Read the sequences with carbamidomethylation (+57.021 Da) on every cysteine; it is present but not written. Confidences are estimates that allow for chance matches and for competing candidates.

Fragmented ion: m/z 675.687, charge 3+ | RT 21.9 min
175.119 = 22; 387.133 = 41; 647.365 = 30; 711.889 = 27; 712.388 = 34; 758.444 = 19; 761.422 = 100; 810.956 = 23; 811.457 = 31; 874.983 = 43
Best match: EM(ox)GAVVETGPEGRPPLTIR (prob. 90%)
Modifications: oxidation on M2
Calculated monoisotopic mass: 2024.0361 Da
Explained intensity: 95%
Precursor neutral mass: 2024.039 Da
Order not fixed by the main ion series: E1-M2, G3-A4, T8-I18
Marked peaks: y1 at 175.119; y12^2 at 647.365; y13^2 at 711.889; y14^2 at 761.422; y15^2 at 810.956; y17^2 at 874.983; b4-H2O at 387.133; y13^2 M+1 at 712.388; y15^2 M+1 at 811.457

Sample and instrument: Sample details: material: biological traces on historical clothing; extract: SDS-PAGE single band, trypsin digest. Cleavage enzyme: trypsin. The data come from Orbitrap Astral.